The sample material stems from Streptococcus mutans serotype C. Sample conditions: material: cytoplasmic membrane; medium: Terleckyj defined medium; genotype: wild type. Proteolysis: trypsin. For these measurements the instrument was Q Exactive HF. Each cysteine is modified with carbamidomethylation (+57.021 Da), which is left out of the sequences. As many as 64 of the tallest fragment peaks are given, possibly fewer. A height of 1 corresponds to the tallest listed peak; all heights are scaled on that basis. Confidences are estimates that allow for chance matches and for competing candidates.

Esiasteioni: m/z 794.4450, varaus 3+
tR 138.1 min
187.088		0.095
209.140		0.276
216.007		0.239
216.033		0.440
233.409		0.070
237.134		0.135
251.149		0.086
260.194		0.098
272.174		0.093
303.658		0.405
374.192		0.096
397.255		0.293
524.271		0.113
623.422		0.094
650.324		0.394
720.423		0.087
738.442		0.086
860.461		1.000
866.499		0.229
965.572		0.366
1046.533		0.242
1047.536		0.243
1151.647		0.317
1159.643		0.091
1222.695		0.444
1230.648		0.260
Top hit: HVLGQDPLWLAWVQDLIHLK
Estimated probability: 0.99
Next best: none found
Modified residues: none
Molecular formula: C114H173N29O27
Backbone bonds with an ion: 13 of 19
Protein: PTS transporter subunit EIIC (IGS65_007030, A0AAX1K1K8)
Order not shown by the fragments: H1-V2, L3-D6, L19-K20
Peak identities: {"a2": 209.140, "b2": 237.134, "IH internal": 251.149, "y2": 260.194, "b7++": 374.192, "y3": 397.255, "y5": 623.422, "b6": 650.324, "y6": 738.442, "b8": 860.461, "y7": 866.499, "y8": 965.572, "b9": 1046.533, "b9 isotope": 1047.536, "y9": 1151.647, "b10": 1159.643, "y10": 1222.695, "b11": 1230.648}